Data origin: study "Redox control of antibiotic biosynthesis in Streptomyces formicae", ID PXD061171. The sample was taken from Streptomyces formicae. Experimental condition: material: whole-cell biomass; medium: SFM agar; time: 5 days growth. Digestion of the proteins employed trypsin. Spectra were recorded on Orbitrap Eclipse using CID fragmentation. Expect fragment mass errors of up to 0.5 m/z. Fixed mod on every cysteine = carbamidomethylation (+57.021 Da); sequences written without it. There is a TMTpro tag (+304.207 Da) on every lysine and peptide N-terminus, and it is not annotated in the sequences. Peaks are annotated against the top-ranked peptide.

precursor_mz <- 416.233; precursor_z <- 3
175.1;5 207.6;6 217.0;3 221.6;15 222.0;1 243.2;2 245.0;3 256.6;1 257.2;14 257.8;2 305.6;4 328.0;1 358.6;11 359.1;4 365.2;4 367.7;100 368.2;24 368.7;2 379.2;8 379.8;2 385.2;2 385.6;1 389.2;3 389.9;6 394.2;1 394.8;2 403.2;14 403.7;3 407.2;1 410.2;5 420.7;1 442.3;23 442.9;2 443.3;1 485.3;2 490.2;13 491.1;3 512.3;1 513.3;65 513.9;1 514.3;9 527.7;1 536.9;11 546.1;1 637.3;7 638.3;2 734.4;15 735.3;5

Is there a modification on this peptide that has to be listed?
No, none.

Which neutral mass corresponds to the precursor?
1245.677 Da; that is (m/z − 1.00728) times 3.

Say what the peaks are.
175.1 is y1; 221.6 is b1++; 257.2 is b2++; 305.6 is b3++; 367.7 is y6++; 379.2 is b4++; 389.2 is y3; 403.2 is y7++; 410.2 is precursor-H2O+++; 442.3 is b1; 490.2 is y4; 491.1 is y4 iso1; 513.3 is b2; 536.9 is b7++; 637.3 is y5; 638.3 is y5 iso1; 734.4 is y6; 735.3 is y6 iso1

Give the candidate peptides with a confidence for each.
HAPFTVDR
Confidence in the match: very high

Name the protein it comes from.
Hemoglobin-like protein HbO (KY5_2813, A0A291Q7Y6), residues 87 to 94 (not unique: other genes encoding it, 1).